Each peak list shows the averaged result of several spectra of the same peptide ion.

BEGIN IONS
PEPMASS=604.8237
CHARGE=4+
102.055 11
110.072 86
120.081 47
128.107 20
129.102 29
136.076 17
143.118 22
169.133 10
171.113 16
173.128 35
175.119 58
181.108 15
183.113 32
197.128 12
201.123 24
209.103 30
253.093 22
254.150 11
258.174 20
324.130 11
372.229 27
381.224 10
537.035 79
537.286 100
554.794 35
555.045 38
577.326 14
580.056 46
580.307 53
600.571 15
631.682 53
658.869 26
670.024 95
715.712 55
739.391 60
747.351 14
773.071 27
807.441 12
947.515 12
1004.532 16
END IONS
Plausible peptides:
#1 VTAHDYVASRPVFTEVEAIRR (confidence 99%)
PTMs: none | Molecular formula: C107H170N32O32 | Calculated monoisotopic mass: 2415.2659 Da | Share of listed intensity explained: 94% | Source protein: Allantoinase (allB, P77671) | Species: Escherichia coli
Ion assignments: y1 +R at 175.119; y4++ +AIR at 258.174; y6++ +VE at 372.229; y11++ at 658.869; y15+++ at 577.326; y16+++ +Y at 631.682; y17++ +D at 1004.532; y17+++ at 670.024; y18+++ +H at 715.712; y18++++ at 537.035; y19+++ +A at 739.391; y19++++ at 554.794; y20+++ +T at 773.071; y20++++ at 580.056; b2 +VT at 201.123; y14-NH3++ at 807.441; b2-H2O at 183.113; b3-H2O at 254.150; a2 at 173.128; precursor-NH3++++ at 600.571; internal-VA-CO at 143.118; internal-PV-CO at 169.133; internal-VA at 171.113; internal-AH-CO at 181.108; internal-PV at 197.128; internal-AH at 209.103; internal-HD at 253.093; internal-AHD at 324.130; imm(E) at 102.055; imm(H) at 110.072; imm(F) at 120.081; imm(Y) at 136.076; y18++++ 13C at 537.286; y19++++ 13C at 555.045; y20++++ 13C at 580.307

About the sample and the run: The biological material was derived from Escherichia coli. Ions fragmented via HCD.